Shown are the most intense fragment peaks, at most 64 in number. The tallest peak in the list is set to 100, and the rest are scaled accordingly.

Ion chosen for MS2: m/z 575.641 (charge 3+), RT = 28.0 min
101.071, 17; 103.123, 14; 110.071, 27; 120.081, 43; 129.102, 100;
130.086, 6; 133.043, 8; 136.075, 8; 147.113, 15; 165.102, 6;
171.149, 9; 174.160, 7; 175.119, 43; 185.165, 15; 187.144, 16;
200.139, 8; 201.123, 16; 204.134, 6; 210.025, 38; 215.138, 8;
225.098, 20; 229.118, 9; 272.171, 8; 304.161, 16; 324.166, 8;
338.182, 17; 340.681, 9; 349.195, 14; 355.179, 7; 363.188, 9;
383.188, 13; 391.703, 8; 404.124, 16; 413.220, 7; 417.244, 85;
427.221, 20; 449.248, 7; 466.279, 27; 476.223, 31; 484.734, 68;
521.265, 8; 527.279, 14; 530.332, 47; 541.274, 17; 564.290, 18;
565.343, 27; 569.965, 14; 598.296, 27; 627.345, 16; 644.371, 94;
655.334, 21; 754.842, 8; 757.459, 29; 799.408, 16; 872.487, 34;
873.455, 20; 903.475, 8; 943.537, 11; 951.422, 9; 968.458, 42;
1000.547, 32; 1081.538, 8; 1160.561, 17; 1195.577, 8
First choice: KLSHVC[Carbamidomethyl]GADLNILER - confident, 99%
Mods: carbamidomethylation on C6 | Calculated mass: 1723.9039 Da | Share of listed intensity explained: 65% | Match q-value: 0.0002 | Order not shown by the fragments: K1-H4
Annotated peaks:
101.071, 17 [?]; 103.123, 14 [?]; 110.071, 27 [Imm-H]; 120.081, 43 [?]; 129.102, 100 [?];
130.086, 6 [?]; 133.043, 8 [Imm-C(cam)]; 136.075, 8 [?]; 147.113, 15 [?]; 165.102, 6 [?];
171.149, 9 [?]; 174.160, 7 [?]; 175.119, 43 [y1]; 185.165, 15 [?]; 187.144, 16 [?];
200.139, 8 [?]; 201.123, 16 [int(LS)]; 204.134, 6 [?]; 210.025, 38 [?]; 215.138, 8 [?];
225.098, 20 [int(SH)]; 229.118, 9 [int(DL)]; 272.171, 8 [?]; 304.161, 16 [y2]; 324.166, 8 [int(SHV)];
338.182, 17 [int(LSH)]; 340.681, 9 [?]; 349.195, 14 [?]; 355.179, 7 [?]; 363.188, 9 [b6²⁺];
383.188, 13 [b7-NH3²⁺]; 391.703, 8 [b7²⁺]; 404.124, 16 [int(C[Carbamidomethyl]GAD)]; 413.220, 7 [?]; 417.244, 85 [y3];
427.221, 20 [b8²⁺]; 449.248, 7 [b4-NH3]; 466.279, 27 [b4]; 476.223, 31 [b9-NH3²⁺]; 484.734, 68 [b9²⁺];
521.265, 8 [?]; 527.279, 14 [?]; 530.332, 47 [y4]; 541.274, 17 [b10²⁺]; 564.290, 18 [?];
565.343, 27 [b5]; 569.965, 14 [p-NH3³⁺]; 598.296, 27 [b11²⁺]; 627.345, 16 [y5-NH3]; 644.371, 94 [y5];
655.334, 21 [?]; 754.842, 8 [?]; 757.459, 29 [y6]; 799.408, 16 [?]; 872.487, 34 [y7];
873.455, 20 [?]; 903.475, 8 [?]; 943.537, 11 [y8]; 951.422, 9 [b9-NH3]; 968.458, 42 [b9];
1000.547, 32 [y9]; 1081.538, 8 [b10]; 1160.561, 17 [y10]; 1195.577, 8 [b11]

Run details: The sample derives from Toxoplasma gondii RH. The sample: strain: RH Δku80 TATi; material: tachyzoites; treatment: biotin; dose: 150 µM; time: 24 h; medium: ED1 medium in human foreskin fibroblasts; extract: streptavidin pulldown. Proteolysis was carried out with trypsin. What were the spectra measured on? Q Exactive.